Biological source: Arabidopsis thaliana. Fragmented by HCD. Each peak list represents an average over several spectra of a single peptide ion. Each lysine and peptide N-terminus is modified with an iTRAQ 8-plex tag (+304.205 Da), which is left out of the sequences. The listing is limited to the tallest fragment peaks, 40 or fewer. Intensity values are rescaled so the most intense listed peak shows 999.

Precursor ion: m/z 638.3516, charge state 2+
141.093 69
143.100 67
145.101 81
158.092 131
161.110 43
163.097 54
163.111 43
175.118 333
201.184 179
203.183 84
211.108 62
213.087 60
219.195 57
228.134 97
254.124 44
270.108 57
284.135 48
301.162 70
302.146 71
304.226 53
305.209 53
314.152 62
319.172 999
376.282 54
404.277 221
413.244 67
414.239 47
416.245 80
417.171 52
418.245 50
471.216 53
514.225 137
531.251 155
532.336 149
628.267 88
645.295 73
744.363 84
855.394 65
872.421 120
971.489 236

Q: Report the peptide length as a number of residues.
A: Its length is 9 residues.

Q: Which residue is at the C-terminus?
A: Arginine (R)

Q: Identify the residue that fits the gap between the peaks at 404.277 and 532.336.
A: The step is 128.059; glutamine (Q) has residue mass 128.059 and matches it.

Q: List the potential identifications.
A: VQVNPDGSR
Conf.: 99%
Could also be: none in contention

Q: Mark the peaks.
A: y1-NH3 = 158.092, y1 = 175.118, int(PD) = 213.087, int(QV) = 228.134, int(PDG) = 270.108, y3-H2O = 301.162, y3-NH3 = 302.146, cleaved tag = 305.209, y3 = 319.172, a1 = 376.282, b1 = 404.277, y4-NH3 = 417.171, y5-NH3 = 514.225, y5 = 531.251, b2 = 532.336, y6-NH3 = 628.267, y6 = 645.295, y7 = 744.363, y8-NH3 = 855.394, y8 = 872.421

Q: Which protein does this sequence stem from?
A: Alpha-glucan phosphorylase 2, cytosolic (PHS2, Q9SD76), residues 209 to 217.

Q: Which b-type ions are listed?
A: b1 and b2.

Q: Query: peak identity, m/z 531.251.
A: m/z 531.251 = y5; the last 5 residues (PDGSR), charge 1+.